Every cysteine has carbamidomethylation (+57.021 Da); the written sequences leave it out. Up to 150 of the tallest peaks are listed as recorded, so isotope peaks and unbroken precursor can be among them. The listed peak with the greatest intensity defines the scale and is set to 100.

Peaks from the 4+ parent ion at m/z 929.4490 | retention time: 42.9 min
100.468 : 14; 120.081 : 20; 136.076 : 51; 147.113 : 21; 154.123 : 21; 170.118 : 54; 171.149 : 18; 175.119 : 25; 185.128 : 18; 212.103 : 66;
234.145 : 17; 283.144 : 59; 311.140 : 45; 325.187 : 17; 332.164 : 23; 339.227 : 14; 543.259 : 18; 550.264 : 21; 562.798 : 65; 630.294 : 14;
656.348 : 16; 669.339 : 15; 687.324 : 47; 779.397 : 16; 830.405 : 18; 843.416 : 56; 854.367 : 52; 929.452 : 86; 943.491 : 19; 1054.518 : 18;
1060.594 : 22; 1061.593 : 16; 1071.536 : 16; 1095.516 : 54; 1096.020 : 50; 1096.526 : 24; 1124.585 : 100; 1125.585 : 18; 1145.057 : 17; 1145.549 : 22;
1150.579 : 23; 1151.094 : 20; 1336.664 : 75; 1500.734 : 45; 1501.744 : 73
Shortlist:
1) FYSPNIM(ox)ALASSQVGEDSLSHQPDPAIGVHLM(ox)DR | 90%
Modifications: oxidation on M7 and oxidation on M32 | Calculated mass: 3713.7454 Da | Precursor error: +5.8 ppm | Matched intensity: 62% | Cleavages seen: 9 of 33 | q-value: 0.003
Marked peaks: 120.081 Imm-F; 136.076 Imm-Y; 175.119 y1; 185.128 int AL; 212.103 int PN; 283.144 a2; 311.140 b2; 325.187 int PNI; 332.164 int IM(ox)A; 543.259 int PNIM(ox)A; 550.264 y4; 562.798 y10++; 656.348 int PNIM(ox)AL; 687.324 y5; 843.416 y7; 1060.594 y10-CH4SO; 1061.593 y10-CH4SO M+1; 1095.516 y20++; 1096.020 y20++ M+1; 1096.526 y20++ M+2; 1124.585 y10; 1125.585 y10 M+1; 1145.057 y21++; 1145.549 y21++ M+1; 1336.664 y12

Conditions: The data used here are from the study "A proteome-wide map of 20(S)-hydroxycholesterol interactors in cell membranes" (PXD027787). Source organism: Mus musculus. Biotinylated probe pulldowns from NIH3T3 cell lysates; on-bead reduction, alkylation and trypsin digestion; C18 stage-tip desalting; TMT6/TMT10 labelling or label-free; Orbitrap Eclipse with real-time search and Q Exactive HF. The sample: strain: NIH3T3; material: cell lysate; extract: biotinylated 20(S)-hydroxycholesterol probe pulldown. The enzyme used for digestion was trypsin. How were the ions fragmented? By HCD.